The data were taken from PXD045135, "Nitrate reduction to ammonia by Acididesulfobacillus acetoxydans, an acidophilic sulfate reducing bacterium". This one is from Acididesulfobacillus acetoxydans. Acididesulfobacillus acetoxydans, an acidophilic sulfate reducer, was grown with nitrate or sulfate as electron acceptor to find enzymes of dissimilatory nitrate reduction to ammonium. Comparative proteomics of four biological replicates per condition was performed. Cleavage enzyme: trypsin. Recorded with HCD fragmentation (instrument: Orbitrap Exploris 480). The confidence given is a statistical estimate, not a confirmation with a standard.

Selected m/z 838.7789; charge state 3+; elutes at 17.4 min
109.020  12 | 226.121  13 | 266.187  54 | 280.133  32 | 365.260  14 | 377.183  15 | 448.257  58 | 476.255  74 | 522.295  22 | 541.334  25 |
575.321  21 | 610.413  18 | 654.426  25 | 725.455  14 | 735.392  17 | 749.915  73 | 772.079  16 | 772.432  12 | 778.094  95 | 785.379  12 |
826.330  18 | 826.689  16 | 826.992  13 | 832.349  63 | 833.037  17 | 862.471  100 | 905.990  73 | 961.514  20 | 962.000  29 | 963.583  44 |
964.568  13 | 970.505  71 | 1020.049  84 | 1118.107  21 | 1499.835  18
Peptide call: (-17.03)-QAPPVVESPQPAETHPQGAPPLRK (good)
Mods: cyclisation to pyroglutamate on the N-terminus; Mass error: +4.8 ppm; Intensity explained: 70%; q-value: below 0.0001; From protein: ATPase, AAA-type, core (DEACI_2611, A0A8S0X5U7); Protein positions: 12-35; Observed mass: 2513.315 Da; Order not fixed by the main ion series: Q1-A2, P9-Q10, P11-H15, P16-A19, P20-K24
Marked peaks: {"PQ internal": 226.121, "b3": 280.133, "b4": 377.183, "a5": 448.257, "b5": 476.255, "PPVVE internal": 522.295, "b6": 575.321, "y5": 610.413, "y14++": 749.915, "y22+++": 778.094, "y16++": 862.471, "y17++": 905.990, "y18-H2O++": 961.514, "y18-NH3++": 962.000, "y9": 963.583, "y18++": 970.505, "y19++": 1020.049, "y21++": 1118.107}